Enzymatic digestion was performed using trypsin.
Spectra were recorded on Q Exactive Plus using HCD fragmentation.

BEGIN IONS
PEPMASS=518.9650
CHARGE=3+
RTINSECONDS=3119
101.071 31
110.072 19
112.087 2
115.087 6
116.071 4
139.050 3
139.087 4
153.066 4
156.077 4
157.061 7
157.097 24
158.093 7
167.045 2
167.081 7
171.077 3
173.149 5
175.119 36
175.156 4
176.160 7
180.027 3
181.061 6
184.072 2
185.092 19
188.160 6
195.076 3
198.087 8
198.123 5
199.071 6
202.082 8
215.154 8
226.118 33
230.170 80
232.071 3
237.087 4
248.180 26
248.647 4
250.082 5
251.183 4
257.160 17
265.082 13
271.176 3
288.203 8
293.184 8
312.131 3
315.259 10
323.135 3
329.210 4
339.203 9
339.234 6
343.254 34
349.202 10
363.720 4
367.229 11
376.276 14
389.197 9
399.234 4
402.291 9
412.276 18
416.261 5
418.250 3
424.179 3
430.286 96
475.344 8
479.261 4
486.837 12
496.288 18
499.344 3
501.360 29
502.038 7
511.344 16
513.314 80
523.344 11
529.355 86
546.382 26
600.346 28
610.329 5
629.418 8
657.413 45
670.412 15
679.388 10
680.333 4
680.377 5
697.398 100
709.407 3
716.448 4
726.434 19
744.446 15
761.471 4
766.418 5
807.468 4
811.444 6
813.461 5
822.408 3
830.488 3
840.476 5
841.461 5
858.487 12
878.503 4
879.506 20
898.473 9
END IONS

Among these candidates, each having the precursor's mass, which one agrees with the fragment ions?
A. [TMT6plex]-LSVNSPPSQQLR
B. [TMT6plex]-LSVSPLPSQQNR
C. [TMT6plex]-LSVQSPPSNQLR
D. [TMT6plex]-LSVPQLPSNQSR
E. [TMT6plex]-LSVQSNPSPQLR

E, namely [TMT6plex]-LSVQSNPSPQLR. b and y ions with a match: 6 for A, 4 for B, 10 for C, 4 for D and 16 for E.

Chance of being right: 0.99
Peak annotations: 697.398 = y(6) | 430.286 = b(2) | 529.355 = b(3) | 230.170 = whole tag | 513.314 = y(4) | 657.413 = b(4) | 175.119 = y(1) | 343.254 = b(1) | 226.118 = int(PQ) | 101.071 = imm Q | 501.360 = a(3) | 600.346 = y(5) | 157.097 = int(PS-CO) | 726.434 = b(5)-H2O | 185.092 = int(PS) | 496.288 = y(4)-NH3 | 412.276 = b(2)-H2O | 257.160 = y(4)++ | 511.344 = b(3)-H2O | 744.446 = b(5) | 858.487 = b(6) | 349.202 = y(6)++ | 679.388 = y(6)-H2O | 315.259 = a(1) | 402.291 = a(2) | 898.473 = y(8) | 339.203 = int(PQL) | 202.082 = int(SN) | 288.203 = y(2) | 629.418 = a(4) | 167.081 = int(PS-H2O) | 158.093 = y(1)-NH3 | 811.444 = y(7) | 840.476 = b(6)-H2O | 841.461 = b(6)-NH3 | 198.123 = int(PQ-CO) | 680.377 = y(6)-NH3 | 416.261 = y(3) | 399.234 = y(3)-NH3 | 248.647 = y(4)-NH3++ | 716.448 = a(5) | 830.488 = a(6) | 271.176 = y(2)-NH3 | 184.072 = int(SN-H2O) | 112.087 = imm R-NH3